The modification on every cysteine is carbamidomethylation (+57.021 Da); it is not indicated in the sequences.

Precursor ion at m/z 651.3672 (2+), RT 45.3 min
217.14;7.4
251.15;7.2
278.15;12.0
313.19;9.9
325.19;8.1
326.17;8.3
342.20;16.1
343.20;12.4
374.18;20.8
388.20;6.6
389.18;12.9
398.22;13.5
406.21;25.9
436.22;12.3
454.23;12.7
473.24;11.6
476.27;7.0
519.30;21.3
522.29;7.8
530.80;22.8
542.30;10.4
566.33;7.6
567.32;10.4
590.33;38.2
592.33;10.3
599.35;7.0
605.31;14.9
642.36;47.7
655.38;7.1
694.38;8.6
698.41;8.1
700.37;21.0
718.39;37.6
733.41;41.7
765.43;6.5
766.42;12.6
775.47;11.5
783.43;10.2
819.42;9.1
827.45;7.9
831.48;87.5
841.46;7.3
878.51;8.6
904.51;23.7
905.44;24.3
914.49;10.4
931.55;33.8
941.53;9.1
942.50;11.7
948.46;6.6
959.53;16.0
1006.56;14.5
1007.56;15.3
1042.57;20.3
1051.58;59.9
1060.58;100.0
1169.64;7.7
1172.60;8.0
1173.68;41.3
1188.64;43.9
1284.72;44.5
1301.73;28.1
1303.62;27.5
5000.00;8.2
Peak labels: 1060.58 = y9, 831.48 = y7, 642.36 = precursor-H2O++, 1173.68 = y10, 590.33 = y5, 718.39 = y6, 1301.73 = precursor, 406.21 = y3, 530.80 = y9++, 519.30 = y4, 1042.57 = y9-H2O, 959.53 = y8, 1007.56 = b9-NH3, 1006.56 = b9-H2O, 389.18 = y3-NH3, 454.23 = b4-NH3, 766.42 = b7-NH3, 343.20 = b3, 278.15 = y2, 942.50 = y8-NH3, 567.32 = b5-NH3, 783.43 = b7, 313.19 = LQA internal, 878.51 = b8-H2O, 694.38 = b6-H2O, 326.17 = b3-NH3, 325.19 = b3-H2O, 566.33 = b5-H2O, 388.20 = y3-H2O, 765.43 = b7-H2O
Best hit: QLTQLQAIQMK - secure
Mods: none; Precursor error: +1.9 ppm; Share of listed intensity explained: 54%; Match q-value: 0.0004; Measured neutral mass: 1300.720 Da; Residues whose order the peaks leave open: M10-K11

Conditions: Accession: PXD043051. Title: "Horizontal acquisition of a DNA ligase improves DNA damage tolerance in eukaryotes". Source species: Adineta vaga. Sample conditions: material: whole animal soluble protein extract. Enzyme used for proteolysis: trypsin. The mass spectrometer was timsTOF Pro.